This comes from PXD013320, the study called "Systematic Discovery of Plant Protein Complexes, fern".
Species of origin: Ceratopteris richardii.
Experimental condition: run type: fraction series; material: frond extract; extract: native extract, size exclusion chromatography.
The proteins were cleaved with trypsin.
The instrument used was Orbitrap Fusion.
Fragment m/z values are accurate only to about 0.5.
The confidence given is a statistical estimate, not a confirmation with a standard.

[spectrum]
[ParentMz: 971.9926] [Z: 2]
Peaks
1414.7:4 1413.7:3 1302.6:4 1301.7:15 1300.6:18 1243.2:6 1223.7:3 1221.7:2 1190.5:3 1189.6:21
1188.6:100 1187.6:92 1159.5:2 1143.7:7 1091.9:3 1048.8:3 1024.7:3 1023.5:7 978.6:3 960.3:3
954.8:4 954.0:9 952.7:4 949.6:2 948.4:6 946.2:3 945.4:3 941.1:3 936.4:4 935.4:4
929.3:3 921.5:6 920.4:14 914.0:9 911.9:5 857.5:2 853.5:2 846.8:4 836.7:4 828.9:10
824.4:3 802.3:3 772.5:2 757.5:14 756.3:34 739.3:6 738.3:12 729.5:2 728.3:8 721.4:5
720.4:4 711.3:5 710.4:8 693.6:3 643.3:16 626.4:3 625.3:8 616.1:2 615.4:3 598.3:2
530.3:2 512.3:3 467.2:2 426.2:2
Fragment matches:
467.2 → y3 +YER
710.4 → y5 +NE
920.4 → y7 +PL
1187.6 → y10 +PLG
1300.6 → y11 +L
530.3 → b5
643.3 → b6 +I
756.3 → b7 +L
853.5 → b8 +P
1023.5 → b10 +LG
512.3 → b5-H2O
625.3 → b6-H2O
738.3 → b7-H2O
948.4 → b9-H2O
728.3 → a7
757.5 → b7 iso1
921.5 → y7 iso1
1024.7 → b10 iso1
1301.7 → y11 iso1
Rank 1: N[+0.9840]GIDEILPLGPLNEYER
How sure: fairly confident, 95%
Other possibilities: none in contention
Modified residues: deamidation on N1 | Molecular formula: C86H135N21O30 | Calculated mass: 1941.9684 Da | Mass error: +1.2 ppm | Backbone bonds with an ion: 7 of 16 | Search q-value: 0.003 | From protein: Malate dehydrogenase (KP509_28G009700, A0A8T2RC08) | Position in protein: 318-334 | Order not shown by the fragments: N1-E5, L9-G10, P11-L12, N13-E14, Y15-R17